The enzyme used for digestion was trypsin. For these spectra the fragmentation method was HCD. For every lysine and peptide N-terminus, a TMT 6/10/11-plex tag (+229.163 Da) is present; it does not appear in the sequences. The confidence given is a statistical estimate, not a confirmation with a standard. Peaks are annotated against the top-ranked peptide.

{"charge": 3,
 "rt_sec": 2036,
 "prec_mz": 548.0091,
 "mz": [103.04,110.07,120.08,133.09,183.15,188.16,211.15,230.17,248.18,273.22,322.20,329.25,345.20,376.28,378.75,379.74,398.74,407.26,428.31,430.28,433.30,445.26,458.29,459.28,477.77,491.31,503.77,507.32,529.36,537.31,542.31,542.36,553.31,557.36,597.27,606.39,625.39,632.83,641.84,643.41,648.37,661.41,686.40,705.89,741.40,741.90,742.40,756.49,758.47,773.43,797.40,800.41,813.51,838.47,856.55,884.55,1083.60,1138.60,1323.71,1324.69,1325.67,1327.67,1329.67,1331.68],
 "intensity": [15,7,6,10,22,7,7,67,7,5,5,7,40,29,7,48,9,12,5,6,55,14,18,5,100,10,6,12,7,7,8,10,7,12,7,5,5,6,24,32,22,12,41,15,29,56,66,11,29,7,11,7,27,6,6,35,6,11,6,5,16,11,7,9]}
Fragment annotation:
y1 376.28
y2 433.30
y4 661.41
y5 758.47
y5²⁺ 379.74
b1 329.25
b2 428.31
b3 542.36
b4 643.41
b5 756.49
b6 813.51
b7 884.55
y8-H2O²⁺ 491.31
b4-H2O 625.39
intact tag 230.17
Leading candidate: VVNTLGAPIDGK 99%
Modified residues: only the fixed ones
Elemental formula: C68[13C]8H130N16[15N]2O21
Calculated mass: 1640.9867 Da
Precursor mass error: +11.4 ppm
Intensity explained: 34%
Backbone bonds with an ion: 10 of 11
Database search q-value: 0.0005
Neutral mass: 1641.005 Da